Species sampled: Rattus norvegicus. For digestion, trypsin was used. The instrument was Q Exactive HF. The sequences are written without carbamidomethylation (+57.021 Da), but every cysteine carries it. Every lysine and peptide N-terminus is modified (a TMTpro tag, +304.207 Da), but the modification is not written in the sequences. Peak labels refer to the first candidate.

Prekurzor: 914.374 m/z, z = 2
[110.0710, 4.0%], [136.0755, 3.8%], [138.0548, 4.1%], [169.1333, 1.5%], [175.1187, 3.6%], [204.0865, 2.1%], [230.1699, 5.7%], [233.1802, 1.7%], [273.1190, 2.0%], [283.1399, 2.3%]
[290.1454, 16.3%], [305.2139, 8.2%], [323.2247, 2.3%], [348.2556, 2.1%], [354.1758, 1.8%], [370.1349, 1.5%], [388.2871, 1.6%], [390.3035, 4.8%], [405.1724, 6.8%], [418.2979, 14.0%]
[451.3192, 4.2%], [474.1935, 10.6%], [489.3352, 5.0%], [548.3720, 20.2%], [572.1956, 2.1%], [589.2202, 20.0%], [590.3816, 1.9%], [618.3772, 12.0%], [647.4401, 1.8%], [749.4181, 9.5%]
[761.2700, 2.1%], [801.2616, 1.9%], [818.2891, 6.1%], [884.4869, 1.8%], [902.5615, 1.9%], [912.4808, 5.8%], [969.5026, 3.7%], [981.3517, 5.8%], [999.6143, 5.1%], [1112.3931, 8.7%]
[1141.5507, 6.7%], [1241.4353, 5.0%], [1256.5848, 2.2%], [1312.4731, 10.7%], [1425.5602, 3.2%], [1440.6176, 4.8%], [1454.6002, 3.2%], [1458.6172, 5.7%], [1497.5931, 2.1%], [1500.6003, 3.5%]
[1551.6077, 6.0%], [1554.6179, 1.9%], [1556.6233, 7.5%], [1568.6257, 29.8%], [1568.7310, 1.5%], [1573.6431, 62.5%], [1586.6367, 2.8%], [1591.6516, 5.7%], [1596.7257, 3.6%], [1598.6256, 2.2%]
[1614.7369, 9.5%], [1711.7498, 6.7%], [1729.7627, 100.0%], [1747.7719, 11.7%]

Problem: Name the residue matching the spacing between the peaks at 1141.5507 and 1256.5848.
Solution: Measured gap 115.0341 versus residue mass 115.0269: a match to aspartate (D).

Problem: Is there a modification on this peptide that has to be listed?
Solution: Yes. Modification list: phosphorylation on S10.

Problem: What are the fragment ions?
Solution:
290.1454 y2
405.1724 y3
418.2979 b1
489.3352 b2
618.3772 b3
749.4181 b4
912.4808 b5
969.5026 b6
1141.5507 b8
1256.5848 b9
273.1190 y2-NH3
474.1935 y4-H3PO4
589.2202 y5-H3PO4
761.2700 y7-H3PO4
818.2891 y8-H3PO4
981.3517 y9-H3PO4
1112.3931 y10-H3PO4
1241.4353 y11-H3PO4
1312.4731 y12-H3PO4
1440.6176 b11-H3PO4
1596.7257 b12-H3PO4
390.3035 a1
590.3816 a3
884.4869 a5
136.0755 imm. Y
305.2139 cleaved tag

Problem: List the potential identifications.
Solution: LAEMYGGDDS[Phospho]DRD (firm)